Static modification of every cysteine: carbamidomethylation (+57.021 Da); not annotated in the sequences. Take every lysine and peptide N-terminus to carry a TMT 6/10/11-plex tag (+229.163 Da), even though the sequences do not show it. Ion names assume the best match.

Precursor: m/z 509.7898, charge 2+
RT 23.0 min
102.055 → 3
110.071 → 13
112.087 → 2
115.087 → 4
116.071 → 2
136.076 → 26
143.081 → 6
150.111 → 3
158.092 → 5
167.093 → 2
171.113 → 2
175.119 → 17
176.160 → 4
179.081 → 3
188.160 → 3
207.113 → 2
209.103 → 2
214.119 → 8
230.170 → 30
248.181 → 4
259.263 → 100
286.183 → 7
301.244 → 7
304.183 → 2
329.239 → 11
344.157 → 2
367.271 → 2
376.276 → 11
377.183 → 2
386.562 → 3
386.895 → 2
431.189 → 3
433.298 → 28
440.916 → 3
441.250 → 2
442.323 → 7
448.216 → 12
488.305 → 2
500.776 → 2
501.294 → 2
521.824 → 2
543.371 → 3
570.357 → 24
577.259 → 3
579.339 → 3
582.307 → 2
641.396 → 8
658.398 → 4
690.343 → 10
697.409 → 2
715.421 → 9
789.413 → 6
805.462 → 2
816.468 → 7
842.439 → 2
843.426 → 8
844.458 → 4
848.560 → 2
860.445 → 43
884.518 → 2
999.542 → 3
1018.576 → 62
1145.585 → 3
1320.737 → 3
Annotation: 175.119 y1 +R, 448.216 y4 +SGE, 577.259 y5 +E, 690.343 y6 +L, 329.239 b1 +V, 442.323 b2 +L, 658.398 b4 +ES, 715.421 b5 +G, 844.458 b6 +E, 158.092 y1-NH3, 344.157 y3-NH3, 431.189 y4-NH3, 697.409 b5-H2O, 301.244 a1, 543.371 a3, 816.468 a6, 1018.576 p, 102.055 imm(E), 112.087 imm(R-NH3), 230.170 cleaved tag
Ranking: {"VLESGER": 0.99}
Mods: only the fixed ones
Elemental formula: C40[13C]4H76N11[15N]O15
Calculated monoisotopic mass: 1017.5658 Da
Matched intensity: 36%
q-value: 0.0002
Protein match: Co-chaperonin GroES (groES, P28599)
Residues: 47-53
Observed mass: 1017.565 Da
Order not shown by the fragments: none

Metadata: Taxonomy: Bacillus subtilis PY79. Sample conditions: strain: PY79; material: mature spores; extract: high pH reversed-phase peptide fraction; fraction: 2. Cleaved with trypsin. Spectrometer: Orbitrap Fusion.